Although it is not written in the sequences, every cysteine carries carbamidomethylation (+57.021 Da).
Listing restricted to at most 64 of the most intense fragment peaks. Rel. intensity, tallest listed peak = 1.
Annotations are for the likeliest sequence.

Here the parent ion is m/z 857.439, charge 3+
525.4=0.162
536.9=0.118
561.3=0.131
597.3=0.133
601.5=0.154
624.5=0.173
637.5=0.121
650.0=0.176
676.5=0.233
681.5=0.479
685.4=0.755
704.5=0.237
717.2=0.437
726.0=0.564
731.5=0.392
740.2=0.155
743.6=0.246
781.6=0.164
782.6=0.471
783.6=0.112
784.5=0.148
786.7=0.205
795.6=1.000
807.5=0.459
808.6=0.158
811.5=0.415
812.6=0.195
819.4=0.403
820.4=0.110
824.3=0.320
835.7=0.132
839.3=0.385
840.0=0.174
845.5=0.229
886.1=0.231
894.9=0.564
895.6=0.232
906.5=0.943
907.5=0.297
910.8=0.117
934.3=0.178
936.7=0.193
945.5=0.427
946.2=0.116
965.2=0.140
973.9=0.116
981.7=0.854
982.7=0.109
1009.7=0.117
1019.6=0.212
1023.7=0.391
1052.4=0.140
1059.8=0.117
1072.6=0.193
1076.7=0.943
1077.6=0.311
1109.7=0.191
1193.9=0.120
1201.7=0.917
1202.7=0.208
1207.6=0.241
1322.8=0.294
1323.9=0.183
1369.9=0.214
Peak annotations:
  525.4 y5
  624.5 y6 +V
  681.5 y7 +G
  782.6 y8 +T
  981.7 y11 +GAA
  1109.7 y12 +Q
  1369.9 y14 +PY
  685.4 y14++
  934.3 y19++
  1059.8 y21++ +NH
  704.5 b6
  1072.6 b10
  536.9 b10++
  1201.7 b11 +E
  601.5 b11++
  731.5 b13++ +PY
  795.6 b14++ +Q
  824.3 b15++ +G
  894.9 b17++ +AA
  945.5 b18++ +T
  1023.7 b20++ +GV
  1052.4 b21++ +G
  1193.9 b24++ +GII
  786.7 b14-H2O++
  936.7 b18-H2O++
  965.2 b19-H2O++
  650.0 b12++ or b19+++
  783.6 y8 isotope
  982.7 y11 isotope
  1202.7 b11 isotope
Assignment: VESHNHPSAIEPYQGAATGVGGIIR(+10.01)
Match probability: 0.99
Modifications: a heavy SILAC label on R25
Molecular formula: C105[13C]6H174N30[15N]4O36
Explained intensity: 51%
Bond coverage: 13 of 24
Protein: Phosphoribosylformylglycinamidine synthase subunit PurL (purL, A6QFS7)
Position in protein: 97-121
Taxon: Staphylococcus aureus
Neutral mass: 2569.295 Da
Residues whose order the peaks leave open: V1-H4, N5-H6, P7-I10, P12-Y13, G22-I24

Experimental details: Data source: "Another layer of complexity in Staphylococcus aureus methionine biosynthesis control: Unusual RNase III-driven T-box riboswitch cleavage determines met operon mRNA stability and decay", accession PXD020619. Source species: Staphylococcus aureus subsp. aureus str. Newman. Proteolysis: trypsin. Fragmentation | CID. The fragment scans are low resolution (about ±0.5 m/z).